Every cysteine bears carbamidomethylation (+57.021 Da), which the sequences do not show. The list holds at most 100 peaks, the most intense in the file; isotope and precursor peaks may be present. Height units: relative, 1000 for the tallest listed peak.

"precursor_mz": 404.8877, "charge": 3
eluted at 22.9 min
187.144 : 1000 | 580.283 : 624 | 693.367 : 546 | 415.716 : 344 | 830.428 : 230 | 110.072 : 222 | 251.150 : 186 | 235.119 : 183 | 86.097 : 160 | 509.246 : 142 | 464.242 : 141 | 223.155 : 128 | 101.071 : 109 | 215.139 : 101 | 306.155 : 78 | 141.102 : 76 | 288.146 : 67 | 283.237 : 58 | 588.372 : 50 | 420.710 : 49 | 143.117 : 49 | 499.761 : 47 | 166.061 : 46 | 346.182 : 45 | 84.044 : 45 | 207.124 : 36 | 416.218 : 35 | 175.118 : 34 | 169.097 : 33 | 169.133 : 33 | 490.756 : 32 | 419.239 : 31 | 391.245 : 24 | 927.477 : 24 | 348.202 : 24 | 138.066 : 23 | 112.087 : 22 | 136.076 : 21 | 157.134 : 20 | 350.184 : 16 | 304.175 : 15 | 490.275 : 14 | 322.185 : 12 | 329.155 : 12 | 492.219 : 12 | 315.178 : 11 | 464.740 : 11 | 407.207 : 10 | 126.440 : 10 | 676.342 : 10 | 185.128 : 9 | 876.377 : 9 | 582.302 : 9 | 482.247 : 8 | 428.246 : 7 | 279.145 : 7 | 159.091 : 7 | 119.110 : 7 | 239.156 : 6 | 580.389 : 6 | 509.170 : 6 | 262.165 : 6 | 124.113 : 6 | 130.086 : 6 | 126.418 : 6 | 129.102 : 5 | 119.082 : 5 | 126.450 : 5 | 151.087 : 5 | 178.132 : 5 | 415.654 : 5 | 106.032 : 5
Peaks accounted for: y1 +R 175.118 | y3 +GN 346.182 | y4 +Y 509.246 | y5 +A 580.283 | y6 +L 693.367 | y7 +H 830.428 | y7(2+) 415.716 | y8 +P 927.477 | y8(2+) 464.242 | y9(2+) +A 499.761 | b2 +TI 215.139 | y3-NH3 329.155 | y4-NH3 492.219 | y6-NH3 676.342 | y7-NH3(2+) 407.207 | a2 187.144 | int(AP-CO) 141.102 | int(IA-CO) 157.134 | int(AP) 169.097 | int(IA) 185.128 | int(PH-CO) 207.124 | int(HL-CO) 223.155 | int(PH) 235.119 | int(HL) 251.150 | int(APH) 306.155 | int(HLA) 322.185 | int(PHL) 348.202 | int(IAPH) 419.239 | int(PHLAY) 582.302 | imm. L/I 86.097 | imm. H 110.072 | imm. R-NH3 112.087 | imm. Y 136.076 | y7(2+) iso1 416.218 | y8(2+) iso1 464.740
Candidate sequences:
1. TIAPHLAYGNR 0.99
Modified residues: none | Matched intensity: 86% | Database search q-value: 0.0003 | Species: Sordaria macrospora | Measured neutral mass: 1211.641 Da | Termini: one end was not made by the enzyme | Order not shown by the fragments: T1-I2, G9-N10

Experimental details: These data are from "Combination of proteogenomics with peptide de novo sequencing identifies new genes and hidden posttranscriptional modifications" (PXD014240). The analysed material came from Sordaria macrospora. Experimental condition: strain: R19027 (wild type); genotype: wild type; genome: PRJNA391581; material: mycelium; time: 7 days; medium: BMM liquid medium; method: trypsin digestion, pH 8. The digesting enzyme was trypsin.